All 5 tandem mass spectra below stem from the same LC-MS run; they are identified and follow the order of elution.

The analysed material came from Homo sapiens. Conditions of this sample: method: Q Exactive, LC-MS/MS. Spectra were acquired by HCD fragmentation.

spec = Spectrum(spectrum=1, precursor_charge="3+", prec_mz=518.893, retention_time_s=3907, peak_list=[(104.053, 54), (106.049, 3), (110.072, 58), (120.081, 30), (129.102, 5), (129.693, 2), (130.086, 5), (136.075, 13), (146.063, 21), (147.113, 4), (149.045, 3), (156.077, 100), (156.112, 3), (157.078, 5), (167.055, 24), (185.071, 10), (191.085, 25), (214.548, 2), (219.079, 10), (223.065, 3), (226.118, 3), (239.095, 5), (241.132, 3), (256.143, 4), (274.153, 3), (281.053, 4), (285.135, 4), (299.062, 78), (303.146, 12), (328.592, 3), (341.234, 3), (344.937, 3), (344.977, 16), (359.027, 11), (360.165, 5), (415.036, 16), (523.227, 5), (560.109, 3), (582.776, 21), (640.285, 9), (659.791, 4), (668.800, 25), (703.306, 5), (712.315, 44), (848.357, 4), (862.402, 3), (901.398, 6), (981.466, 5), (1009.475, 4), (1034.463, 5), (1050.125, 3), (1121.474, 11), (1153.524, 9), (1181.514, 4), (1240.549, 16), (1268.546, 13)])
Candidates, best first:
* MSGN(+0.98)GRELGEYGFH	near certain
Chemical formula: C66H95N19O23S | Share of listed intensity explained: 57% | Measured neutral mass: 1553.657 Da
Peak identities:
mz,ion
104.05,M immonium
110.07,H immonium
120.08,F immonium
136.08,Y immonium
156.08,y1+
157.08,y1+ isotope
191.09,a2+
219.08,b2+
285.14,y2-H2O+
303.15,y2+
360.17,y3+
523.23,y4+
582.78,y10++
640.29,y11++
659.79,y12-H2O++
668.80,y12++
703.31,y13-H2O++
712.32,y13++

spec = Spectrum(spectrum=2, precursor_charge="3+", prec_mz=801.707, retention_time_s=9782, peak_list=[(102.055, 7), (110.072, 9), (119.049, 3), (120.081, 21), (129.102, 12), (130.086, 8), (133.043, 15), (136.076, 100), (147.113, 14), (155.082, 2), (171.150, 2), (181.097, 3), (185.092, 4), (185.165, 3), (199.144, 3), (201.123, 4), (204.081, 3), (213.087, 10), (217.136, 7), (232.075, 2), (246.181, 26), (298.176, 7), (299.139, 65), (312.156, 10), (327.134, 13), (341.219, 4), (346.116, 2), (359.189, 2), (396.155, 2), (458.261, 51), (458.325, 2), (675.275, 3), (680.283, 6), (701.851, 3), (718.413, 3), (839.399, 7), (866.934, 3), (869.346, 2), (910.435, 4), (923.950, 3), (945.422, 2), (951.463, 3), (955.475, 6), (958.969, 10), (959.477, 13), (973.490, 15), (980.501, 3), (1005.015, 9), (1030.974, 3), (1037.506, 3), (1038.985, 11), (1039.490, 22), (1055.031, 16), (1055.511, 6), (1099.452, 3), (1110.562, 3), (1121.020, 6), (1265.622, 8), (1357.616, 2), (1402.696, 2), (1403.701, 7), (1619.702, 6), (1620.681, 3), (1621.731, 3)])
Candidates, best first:
* YYC(+57.02)ANETVHGVEFDFIPDVK	very likely
Chemical formula: C110H155N25O34S | Share of listed intensity explained: 72% | Measured neutral mass: 2402.099 Da
Peak identities:
mz,ion
102.06,E immonium
110.07,H immonium
120.08,F immonium
129.10,y1-H2O+
130.09,y1-NH3+
133.04,C(cam) immonium
136.08,Y immonium
147.11,y1+
185.09,int(PD-CO)
201.12,int(TV)
204.08,int(C(+57.02)A-CO)
213.09,int(PD)
232.08,int(C(+57.02)A)
246.18,y2+
299.14,a2+
312.16,int(PDV)
327.13,b2+
346.12,int(C(+57.02)AN)
458.26,y4+
701.85,y12++
718.41,y6+
958.97,y17++
959.48,y17++ isotope
980.50,y8+
1038.99,y18++
1039.49,y18++ isotope
1402.70,y12+

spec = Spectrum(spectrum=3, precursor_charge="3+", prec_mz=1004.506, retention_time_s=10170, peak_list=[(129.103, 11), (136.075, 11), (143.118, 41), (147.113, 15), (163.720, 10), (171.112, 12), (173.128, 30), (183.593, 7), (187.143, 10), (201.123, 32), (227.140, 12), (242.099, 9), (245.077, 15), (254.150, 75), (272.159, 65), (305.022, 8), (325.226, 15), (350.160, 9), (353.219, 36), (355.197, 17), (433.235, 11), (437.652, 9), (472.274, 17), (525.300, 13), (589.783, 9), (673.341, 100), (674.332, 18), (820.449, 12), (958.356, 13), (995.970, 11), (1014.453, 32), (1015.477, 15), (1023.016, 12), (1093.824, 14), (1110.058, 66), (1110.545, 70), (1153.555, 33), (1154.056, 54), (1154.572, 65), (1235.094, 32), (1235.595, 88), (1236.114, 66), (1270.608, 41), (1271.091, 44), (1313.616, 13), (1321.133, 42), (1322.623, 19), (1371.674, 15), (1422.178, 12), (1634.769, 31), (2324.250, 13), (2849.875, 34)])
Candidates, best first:
* GITVTAYSPLGSPDRPWAKPEDPSLLED	very likely
Chemical formula: C135H207N33O45 | Share of listed intensity explained: 59% | Measured neutral mass: 3010.496 Da
Peak identities:
mz,ion
136.08,Y immonium
143.12,a2+
171.11,b2+
173.13,int(TV-CO)
201.12,int(TV)
245.08,y2-H2O+
254.15,b3-H2O+
272.16,b3+
353.22,b4-H2O+
355.20,int(KPE)
472.27,b5+
525.30,b6-H2O+
673.34,y6+
995.97,y18-H2O++
1014.45,y9+
1110.06,y20++
1153.56,y21++
1154.06,y21++ isotope
1235.09,y22++
1235.60,y22++ isotope
1270.61,y23++
1321.13,y24++

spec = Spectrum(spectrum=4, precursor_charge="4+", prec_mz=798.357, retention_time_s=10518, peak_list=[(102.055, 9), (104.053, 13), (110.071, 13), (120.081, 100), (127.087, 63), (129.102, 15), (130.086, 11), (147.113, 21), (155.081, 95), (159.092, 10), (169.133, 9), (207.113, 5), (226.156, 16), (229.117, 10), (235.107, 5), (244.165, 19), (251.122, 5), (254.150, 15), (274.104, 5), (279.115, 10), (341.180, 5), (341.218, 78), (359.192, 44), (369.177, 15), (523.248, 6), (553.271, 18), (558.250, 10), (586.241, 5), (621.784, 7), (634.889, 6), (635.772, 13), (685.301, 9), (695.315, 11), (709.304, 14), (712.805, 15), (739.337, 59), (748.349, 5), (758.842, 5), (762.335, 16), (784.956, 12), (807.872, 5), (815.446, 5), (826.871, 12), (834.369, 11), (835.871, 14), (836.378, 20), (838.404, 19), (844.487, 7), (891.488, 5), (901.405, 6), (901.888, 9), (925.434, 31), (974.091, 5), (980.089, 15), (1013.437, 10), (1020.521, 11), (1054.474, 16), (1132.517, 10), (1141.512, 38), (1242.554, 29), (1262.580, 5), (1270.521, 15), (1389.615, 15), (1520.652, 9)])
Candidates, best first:
* GPVDGLC(+57.02)DHSLSEGVFMFTSESVGEGHPDK	near certain
Chemical formula: C136H204N36O49S2 | Share of listed intensity explained: 71% | Measured neutral mass: 3189.399 Da
Peak identities:
mz,ion
102.06,E immonium
104.05,M immonium
110.07,H immonium
120.08,F immonium
127.09,a2+
129.10,y1-H2O+
130.09,y1-NH3+
147.11,y1+
155.08,b2+
226.16,a3+
251.12,int(FM-CO)
254.15,b3+
274.10,int(SEG)
279.12,int(FM)
341.18,y3-H2O+
359.19,y3+
369.18,b4+
553.27,y5+
621.78,y12++
695.32,y13++
712.81,b14++
739.34,y7+
762.34,b15++
826.87,b16-H2O++
834.37,y15++
835.87,b16++
836.38,b16++ isotope
838.40,y8+
901.41,b17++
925.43,y9+
1054.47,y10+
1141.51,y11+
1242.55,y12+
1389.62,y13+
1520.65,y14+

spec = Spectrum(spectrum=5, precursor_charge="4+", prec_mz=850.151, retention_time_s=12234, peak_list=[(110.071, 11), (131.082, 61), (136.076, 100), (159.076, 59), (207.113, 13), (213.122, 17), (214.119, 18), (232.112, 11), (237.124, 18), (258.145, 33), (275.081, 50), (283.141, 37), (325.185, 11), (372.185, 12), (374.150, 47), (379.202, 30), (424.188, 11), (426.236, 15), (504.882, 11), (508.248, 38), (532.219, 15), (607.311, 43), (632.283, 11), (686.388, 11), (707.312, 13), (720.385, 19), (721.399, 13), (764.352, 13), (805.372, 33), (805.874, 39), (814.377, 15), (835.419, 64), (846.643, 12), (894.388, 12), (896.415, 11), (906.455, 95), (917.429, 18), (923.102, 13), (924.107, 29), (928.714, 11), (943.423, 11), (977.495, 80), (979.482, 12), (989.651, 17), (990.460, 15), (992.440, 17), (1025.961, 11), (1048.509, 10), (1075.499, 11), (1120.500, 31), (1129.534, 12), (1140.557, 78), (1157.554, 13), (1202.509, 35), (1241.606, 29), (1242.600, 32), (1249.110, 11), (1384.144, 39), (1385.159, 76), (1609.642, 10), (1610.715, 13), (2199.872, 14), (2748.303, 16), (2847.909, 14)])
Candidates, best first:
* SAVNC(+57.02)VPLEDFGGHHPDPNLTYAADLVETMK	very likely
Chemical formula: C148H225N39O49S2 | Share of listed intensity explained: 61% | Measured neutral mass: 3396.575 Da
Peak identities:
mz,ion
110.07,H immonium
131.08,a2+
136.08,Y immonium
159.08,b2+
214.12,int(VN)
258.15,b3+
275.08,int(NC(+57.02))
325.19,int(PNL)
372.19,b4+
374.15,int(VNC(+57.02))
379.20,y3+
426.24,int(PNLT)
508.25,y4+
532.22,b5+
607.31,y5+
720.39,y6+
835.42,y7+
906.46,y8+
923.10,y25+++
977.50,y9+
1120.50,b21-H2O++
1129.53,b21++
1140.56,y10+
1241.61,y11+
1242.60,y11+ isotope
1384.14,y25++